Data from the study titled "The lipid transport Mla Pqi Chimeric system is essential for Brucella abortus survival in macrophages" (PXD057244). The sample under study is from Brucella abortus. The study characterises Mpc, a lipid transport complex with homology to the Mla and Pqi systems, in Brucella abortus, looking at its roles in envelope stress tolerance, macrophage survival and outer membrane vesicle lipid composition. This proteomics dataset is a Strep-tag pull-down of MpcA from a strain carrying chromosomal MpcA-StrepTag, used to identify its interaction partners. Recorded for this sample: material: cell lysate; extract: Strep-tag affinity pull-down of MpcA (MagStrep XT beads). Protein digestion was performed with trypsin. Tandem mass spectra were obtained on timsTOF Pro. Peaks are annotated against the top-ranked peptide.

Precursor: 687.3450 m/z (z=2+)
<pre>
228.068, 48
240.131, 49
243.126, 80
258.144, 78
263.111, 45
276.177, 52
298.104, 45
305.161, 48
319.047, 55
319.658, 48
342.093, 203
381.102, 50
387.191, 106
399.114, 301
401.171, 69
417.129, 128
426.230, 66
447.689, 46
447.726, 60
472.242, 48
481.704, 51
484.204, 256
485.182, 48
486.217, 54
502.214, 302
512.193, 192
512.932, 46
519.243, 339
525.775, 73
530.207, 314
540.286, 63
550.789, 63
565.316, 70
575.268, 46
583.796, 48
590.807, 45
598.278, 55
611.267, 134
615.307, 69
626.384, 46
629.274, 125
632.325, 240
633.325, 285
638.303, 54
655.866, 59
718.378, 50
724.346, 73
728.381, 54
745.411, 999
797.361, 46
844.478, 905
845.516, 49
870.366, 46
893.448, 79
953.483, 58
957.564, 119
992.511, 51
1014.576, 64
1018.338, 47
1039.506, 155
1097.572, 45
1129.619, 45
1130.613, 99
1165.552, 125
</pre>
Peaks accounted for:
519.24,y4
632.33,y5
745.41,y6
844.48,y7
957.56,y8
1014.58,y9
1129.62,y10
565.32,y10 2+
417.13,b4
530.21,b5
629.27,b6
258.14,y2-H2O
387.19,y3-NH3
502.21,y4-NH3
615.31,y5-NH3
728.38,y6-NH3
342.09,b3-H2O
399.11,b4-H2O
512.19,b5-H2O
611.27,b6-H2O
724.35,b7-H2O
486.22,int(IDQE)
Proposed sequence: EDDGIVLIDQEK - 0.99
Precursor error: +2.4 ppm
Intensity explained: 63%
Bonds covered: 7 of 11
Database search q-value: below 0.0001
Protein match: NarH, respiratory nitrate reductase, beta subunit (narH, Q577B3)
Protein positions: 204-215